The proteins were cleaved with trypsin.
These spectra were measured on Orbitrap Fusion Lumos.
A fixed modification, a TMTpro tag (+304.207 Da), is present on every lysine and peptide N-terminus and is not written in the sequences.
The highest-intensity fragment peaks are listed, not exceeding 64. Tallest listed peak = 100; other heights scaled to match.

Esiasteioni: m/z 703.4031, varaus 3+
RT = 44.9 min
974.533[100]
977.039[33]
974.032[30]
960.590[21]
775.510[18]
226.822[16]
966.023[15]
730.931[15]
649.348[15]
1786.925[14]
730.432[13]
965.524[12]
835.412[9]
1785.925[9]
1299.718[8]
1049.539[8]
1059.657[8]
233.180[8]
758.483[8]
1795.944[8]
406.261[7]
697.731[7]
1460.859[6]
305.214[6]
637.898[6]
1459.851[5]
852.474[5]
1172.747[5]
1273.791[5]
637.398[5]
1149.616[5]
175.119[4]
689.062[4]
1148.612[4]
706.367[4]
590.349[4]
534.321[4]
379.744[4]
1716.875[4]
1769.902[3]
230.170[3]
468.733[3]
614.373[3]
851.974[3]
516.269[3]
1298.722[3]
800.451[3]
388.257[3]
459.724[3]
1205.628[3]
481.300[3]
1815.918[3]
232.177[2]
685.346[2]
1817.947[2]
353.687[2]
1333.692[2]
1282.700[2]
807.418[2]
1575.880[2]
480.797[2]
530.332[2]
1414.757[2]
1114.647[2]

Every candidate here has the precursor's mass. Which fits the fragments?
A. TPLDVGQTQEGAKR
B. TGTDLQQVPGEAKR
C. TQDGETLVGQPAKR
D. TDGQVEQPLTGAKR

C = TQDGETLVGQPAKR. Matched b and y ions: 3 for A, 4 for B, 22 for C and 4 for D.

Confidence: 0.99
Annotated peaks: y6 960.590; y4 775.510; y11++ 13C 730.931; b3 649.348; y11++ 730.432; b5 835.412; b7 1049.539; y7 1059.657; y4-NH3 758.483; b1 406.261; prec-NH3+++ 697.731; y11 13C 1460.859; tag ion 305.214; y9++ 13C 637.898; y11 1459.851; y13++ 13C 852.474; y8 1172.747; y9 1273.791; y9++ 637.398; b8 13C 1149.616; y1 175.119; b8 1148.612; b4 706.367; b2 534.321; y4-NH3++ 379.744; y13++ 851.974; y4++ 388.257; b9 1205.628; b10 1333.692; a5 807.418; y6++ 480.797; y7++ 530.332